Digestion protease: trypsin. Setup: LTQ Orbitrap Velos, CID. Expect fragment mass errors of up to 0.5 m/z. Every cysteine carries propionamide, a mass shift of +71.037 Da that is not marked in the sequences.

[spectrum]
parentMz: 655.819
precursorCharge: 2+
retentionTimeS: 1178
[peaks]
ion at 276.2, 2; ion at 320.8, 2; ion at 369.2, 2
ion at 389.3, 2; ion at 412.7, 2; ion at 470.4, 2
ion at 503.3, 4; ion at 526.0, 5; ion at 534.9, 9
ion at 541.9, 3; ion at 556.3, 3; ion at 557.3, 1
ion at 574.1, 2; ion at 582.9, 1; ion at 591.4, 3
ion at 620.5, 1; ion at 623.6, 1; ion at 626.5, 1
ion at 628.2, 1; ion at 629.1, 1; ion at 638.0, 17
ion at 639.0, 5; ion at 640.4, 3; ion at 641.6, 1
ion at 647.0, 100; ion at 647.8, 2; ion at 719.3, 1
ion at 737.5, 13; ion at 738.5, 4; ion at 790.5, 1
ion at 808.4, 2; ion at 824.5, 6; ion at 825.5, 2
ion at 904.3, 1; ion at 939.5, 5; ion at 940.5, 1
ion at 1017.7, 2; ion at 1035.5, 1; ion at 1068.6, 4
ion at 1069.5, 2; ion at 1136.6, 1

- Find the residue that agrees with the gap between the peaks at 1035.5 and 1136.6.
  The spacing of 101.1 matches threonine (T), whose residue mass is 101.0.

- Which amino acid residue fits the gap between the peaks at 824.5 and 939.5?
  The difference is 115.0, which corresponds to aspartate (D), residue mass 115.0.

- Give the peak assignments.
  276.2 (y2) | 389.3 (y3) | 503.3 (y4) | 640.4 (y5) | 737.5 (y6) | 824.5 (y7) | 412.7 (y7(2+)) | 939.5 (y8) | 470.4 (y8(2+)) | 1068.6 (y9) | 534.9 (y9(2+)) | 591.4 (y10(2+)) | 574.1 (b5) | 808.4 (b7) | 1035.5 (b9) | 1136.6 (b10) | 556.3 (b5-H2O) | 647.0 (precursor-H2O(2+)) | 557.3 (b5-H2O 13C) | 641.6 (y5 13C) | 738.5 (y6 13C) | 825.5 (y7 13C) | 940.5 (y8 13C) | 1069.5 (y9 13C)

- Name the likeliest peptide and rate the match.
  EIEDSPHNITR (confident)

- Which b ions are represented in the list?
  b5, b7, b9 and b10.

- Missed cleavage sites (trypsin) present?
  It has none.